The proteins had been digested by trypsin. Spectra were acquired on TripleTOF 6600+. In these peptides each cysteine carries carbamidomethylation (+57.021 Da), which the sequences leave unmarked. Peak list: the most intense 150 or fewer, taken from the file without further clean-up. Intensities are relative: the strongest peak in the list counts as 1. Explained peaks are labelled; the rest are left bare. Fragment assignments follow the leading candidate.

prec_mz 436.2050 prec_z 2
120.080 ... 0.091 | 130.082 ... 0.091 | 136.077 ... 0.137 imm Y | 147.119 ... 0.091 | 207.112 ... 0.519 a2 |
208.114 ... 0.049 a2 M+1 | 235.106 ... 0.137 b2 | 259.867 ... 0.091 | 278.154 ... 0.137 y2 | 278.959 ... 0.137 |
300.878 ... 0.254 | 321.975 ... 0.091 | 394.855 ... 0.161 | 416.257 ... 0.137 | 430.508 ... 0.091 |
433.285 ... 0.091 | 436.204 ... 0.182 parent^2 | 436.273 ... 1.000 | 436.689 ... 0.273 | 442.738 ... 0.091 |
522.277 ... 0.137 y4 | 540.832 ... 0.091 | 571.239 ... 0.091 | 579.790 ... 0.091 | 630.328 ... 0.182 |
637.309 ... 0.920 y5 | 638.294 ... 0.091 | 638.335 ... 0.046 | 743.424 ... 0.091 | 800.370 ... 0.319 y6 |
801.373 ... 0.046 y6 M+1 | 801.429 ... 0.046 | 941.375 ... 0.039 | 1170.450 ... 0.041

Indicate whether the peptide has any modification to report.
No reportable modification.

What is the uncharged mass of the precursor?
870.395 Da, which is the difference m/z − 1.00728 multiplied by 2.

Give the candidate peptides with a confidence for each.
AYDMIMK (prob. 0.95)

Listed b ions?
b2.

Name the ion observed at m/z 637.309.
m/z 637.309, ion y5, the last 5 residues (DMIMK), charge 1+.

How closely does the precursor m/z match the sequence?
The calculated m/z equals 436.2062; accordingly, the error equals -2.9 ppm.

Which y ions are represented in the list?
y2, y4, y5 and y6.